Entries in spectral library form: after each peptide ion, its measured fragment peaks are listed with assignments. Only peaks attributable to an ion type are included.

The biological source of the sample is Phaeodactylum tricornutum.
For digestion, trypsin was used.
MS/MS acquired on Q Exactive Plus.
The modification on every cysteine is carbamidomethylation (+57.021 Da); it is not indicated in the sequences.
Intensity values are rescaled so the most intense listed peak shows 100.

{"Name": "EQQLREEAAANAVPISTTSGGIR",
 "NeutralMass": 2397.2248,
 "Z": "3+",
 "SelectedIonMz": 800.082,
 "peaks": {"175.119": [5, "y1"], "183.149": [12, "internal-PI-CO"], "186.087": [7, "internal-AN"], "211.143": [5, "internal-PI"], "240.097": [3, "b2-H2O"], "257.123": [7, "internal-QQ"], "258.108": [2, "b2"], "285.155": [2, "internal-NAV"], "298.176": [1, "internal-PIS"], "328.160": [2, "internal-AAAN"], "368.154": [3, "b3-H2O"], "448.216": [2, "b7-H2O 2+"], "483.736": [4, "b8-H2O 2+"], "489.277": [2, "y5"], "492.740": [5, "b8 2+"], "494.773": [8, "y10 2+"], "519.253": [5, "b9-H2O 2+"], "528.258": [9, "b9 2+"], "554.766": [2, "b10-H2O 2+"], "563.776": [5, "b10 2+"], "590.327": [3, "y6"], "612.287": [2, "b11-NH3 2+"], "620.797": [4, "b11 2+"], "647.311": [9, "b12-H2O 2+"], "656.316": [21, "b12 2+"], "691.377": [5, "y7"], "778.402": [21, "y8"], "784.391": [2, "b6"], "891.495": [5, "y9"], "895.429": [3, "b7-H2O"], "896.418": [2, "b7-NH3"], "913.440": [3, "b7"], "966.462": [5, "b8-H2O"], "970.536": [3, "y10-H2O"], "984.479": [7, "b8"], "988.541": [100, "y10"], "1027.512": [2, "b20 2+"], "1037.498": [4, "b9-H2O"], "1055.510": [7, "b9"], "1087.609": [4, "y11"], "1098.550": [2, "a10"], "1108.539": [2, "b10-H2O"], "1126.546": [7, "b10"], "1240.591": [3, "b11"], "1283.632": [4, "a12"], "1311.628": [7, "b12"], "1382.703": [10, "a13"], "1410.695": [8, "b13"]}}
Conf.: 99%